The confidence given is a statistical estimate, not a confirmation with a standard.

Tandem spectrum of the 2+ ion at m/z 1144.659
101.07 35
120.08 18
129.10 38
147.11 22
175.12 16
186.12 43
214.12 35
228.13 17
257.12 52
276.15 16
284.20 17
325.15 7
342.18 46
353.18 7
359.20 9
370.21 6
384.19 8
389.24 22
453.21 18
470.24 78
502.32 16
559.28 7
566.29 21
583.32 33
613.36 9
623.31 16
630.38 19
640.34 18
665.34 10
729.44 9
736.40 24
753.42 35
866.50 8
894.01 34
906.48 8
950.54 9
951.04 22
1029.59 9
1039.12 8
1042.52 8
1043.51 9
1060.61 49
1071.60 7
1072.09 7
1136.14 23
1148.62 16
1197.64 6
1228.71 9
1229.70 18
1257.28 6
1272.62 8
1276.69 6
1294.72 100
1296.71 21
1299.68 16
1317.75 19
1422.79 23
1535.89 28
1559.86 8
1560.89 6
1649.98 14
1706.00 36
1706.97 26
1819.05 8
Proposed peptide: NVQQIGILKPHPAYVQLLEK
Estimated confidence: firm
Not ruled out: -
Mods: none | Formula: C106H174N28O28 | Monoisotopic mass: 2287.3052 Da | Intensity explained: 78% | Bonds covered: 15 of 19 | Source protein: DNA-directed RNA polymerase, mitochondrial (POLRMT, O00411) | Location: 614-633 | Taxon: Homo sapiens | Stretches of unproven order: N1-V2, P10-H11, P12-Y14
Marked peaks: 147.11 y1, 276.15 y2, 389.24 y3, 502.32 y4, 630.38 y5, 729.44 y6, 1060.61 y9, 1294.72 y11, 1422.79 y12, 1535.89 y13, 1706.00 y15, 214.12 b2, 342.18 b3, 470.24 b4, 583.32 b5, 640.34 b6, 753.42 b7, 866.50 b8, 1228.71 b11, 1559.86 b14, 894.01 b16²⁺, 950.54 b17²⁺, 1071.60 b19²⁺, 129.10 y1-H2O, 613.36 y5-NH3, 1276.69 y11-H2O, 1029.59 y18-NH3²⁺, 325.15 b3-NH3, 453.21 b4-NH3, 566.29 b5-NH3, 623.31 b6-NH3, 736.40 b7-NH3, 186.12 a2, 1136.14 p-NH3²⁺, 228.13 internal VQ, 257.12 internal QQ, 284.20 internal IGI, 370.21 internal QQI, 559.28 internal PAYVQ, 665.34 internal PHPAYV, 101.07 immonium Q

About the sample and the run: Species of origin: Homo sapiens. Conditions of this sample: run type: fraction series; strain: MHCC97H; material: cells; health: hepatocellular carcinoma; method: Q Exactive, data-dependent LC-MS/MS. Fragmentation by HCD.